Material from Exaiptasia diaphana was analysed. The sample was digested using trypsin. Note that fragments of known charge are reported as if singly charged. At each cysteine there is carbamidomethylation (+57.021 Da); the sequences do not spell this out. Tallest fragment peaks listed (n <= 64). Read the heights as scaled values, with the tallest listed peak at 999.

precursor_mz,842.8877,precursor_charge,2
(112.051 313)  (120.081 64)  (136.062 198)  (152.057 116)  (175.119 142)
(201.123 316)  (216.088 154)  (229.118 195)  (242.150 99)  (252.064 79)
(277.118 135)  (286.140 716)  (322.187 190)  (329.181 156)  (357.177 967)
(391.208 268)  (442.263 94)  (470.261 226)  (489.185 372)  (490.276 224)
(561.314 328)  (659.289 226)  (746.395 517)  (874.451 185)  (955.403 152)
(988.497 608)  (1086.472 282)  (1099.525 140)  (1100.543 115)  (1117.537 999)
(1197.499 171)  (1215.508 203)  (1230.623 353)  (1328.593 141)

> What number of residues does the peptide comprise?
Its length is 15 residues.

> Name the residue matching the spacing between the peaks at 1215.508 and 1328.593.
The step is 113.085; leucine or isoleucine (L/I) has residue mass 113.084 and matches it.

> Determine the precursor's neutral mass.
The m/z less the proton mass (1.00728), all multiplied by 2, is 1683.761 Da.

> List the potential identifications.
DIGAIENQGQAVS[Phospho]FR (99%)

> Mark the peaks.
175.119 y_1; 322.187 y_2; 489.185 y_3; 659.289 y_5; 1086.472 y_9; 1215.508 y_10; 1328.593 y_11; 229.118 b_2; 286.140 b_3; 357.177 b_4; 470.261 b_5; 391.208 y_3-98; 490.276 y_4-98; 561.314 y_5-98; 746.395 y_7-98; 874.451 y_8-98; 955.403 y_8-17; 988.497 y_9-98; 1117.537 y_10-98; 1197.499 y_10-18; 1230.623 y_11-98; 201.123 a_2; 329.181 a_4; 442.263 a_5; 242.150 internal IGA; 120.081 imm(F)

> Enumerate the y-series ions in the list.
y1, y2, y3, y5, y9, y10 and y11.

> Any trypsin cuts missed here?
No missed cleavages.

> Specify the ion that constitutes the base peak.
m/z 1117.537 corresponds to y_10-98, i.e. the last 10 residues (ENQGQAVSFR), charge 1+ after loss of phosphoric acid.

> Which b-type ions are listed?
b2, b3, b4 and b5.